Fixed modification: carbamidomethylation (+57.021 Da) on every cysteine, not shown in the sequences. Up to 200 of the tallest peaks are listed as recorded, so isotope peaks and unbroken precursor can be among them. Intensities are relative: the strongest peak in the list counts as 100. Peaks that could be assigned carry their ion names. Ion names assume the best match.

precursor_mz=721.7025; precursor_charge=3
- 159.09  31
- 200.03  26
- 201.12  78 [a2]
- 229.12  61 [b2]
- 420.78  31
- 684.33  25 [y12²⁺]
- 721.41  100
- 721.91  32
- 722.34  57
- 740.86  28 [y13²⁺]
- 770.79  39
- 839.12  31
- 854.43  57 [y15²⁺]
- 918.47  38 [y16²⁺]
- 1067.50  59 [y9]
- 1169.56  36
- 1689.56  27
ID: DLVQNLLDGKIEAEDFTSR
Est. probability: 90%
Modified residues: none; Formula: C93H151N25O34; Monoisotopic mass: 2162.0855 Da; Error: +0.1 ppm; Bonds covered: 6 of 18; Protein's organism: Mus musculus; Neutral mass: 2162.086 Da; Order taken from the database: D1-L2, N5-L6, D8-K10, I11-R19

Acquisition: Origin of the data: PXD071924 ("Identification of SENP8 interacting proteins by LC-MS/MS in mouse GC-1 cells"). The sample derives from Mus musculus. Recorded for this sample: strain: GC-1 spermatogonial cell line; material: cell lysate; extract: anti-Flag immunoprecipitation, in-gel digest. Digested with trypsin. Acquisition was done on Orbitrap Fusion Lumos. Processing: isotope clusters collapsed and converted to charge 1; other peaks left as measured.